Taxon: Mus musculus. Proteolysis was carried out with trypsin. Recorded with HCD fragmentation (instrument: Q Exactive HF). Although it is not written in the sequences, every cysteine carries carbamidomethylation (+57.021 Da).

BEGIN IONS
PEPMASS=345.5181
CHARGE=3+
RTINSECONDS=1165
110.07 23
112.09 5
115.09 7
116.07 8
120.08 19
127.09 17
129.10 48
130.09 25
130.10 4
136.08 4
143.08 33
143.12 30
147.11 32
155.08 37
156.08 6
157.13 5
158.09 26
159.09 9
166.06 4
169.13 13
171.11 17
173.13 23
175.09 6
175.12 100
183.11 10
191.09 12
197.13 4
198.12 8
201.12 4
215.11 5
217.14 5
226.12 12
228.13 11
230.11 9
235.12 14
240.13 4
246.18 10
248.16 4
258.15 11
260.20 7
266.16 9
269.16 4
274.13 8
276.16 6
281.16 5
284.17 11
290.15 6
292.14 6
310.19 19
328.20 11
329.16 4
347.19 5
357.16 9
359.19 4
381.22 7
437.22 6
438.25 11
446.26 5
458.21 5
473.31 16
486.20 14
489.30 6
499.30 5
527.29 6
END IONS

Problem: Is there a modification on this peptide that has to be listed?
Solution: The answer is no.

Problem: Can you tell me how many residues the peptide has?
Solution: The peptide has 9 residues.

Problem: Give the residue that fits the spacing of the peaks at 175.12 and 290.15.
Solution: Gap 115.03: aspartate (D), residue mass 115.03.

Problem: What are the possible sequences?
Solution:
1. AIRGEAFDR (0.98)

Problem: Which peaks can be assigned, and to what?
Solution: 175.12 (y1), 290.15 (y2), 437.22 (y3), 527.29 (b5), 158.09 (y1-17), 381.22 (b4-17), 157.13 (a2), 499.30 (a5), 112.09 (immonium R-17), 120.08 (immonium F)

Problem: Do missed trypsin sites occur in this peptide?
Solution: Uncut after R3; total 1.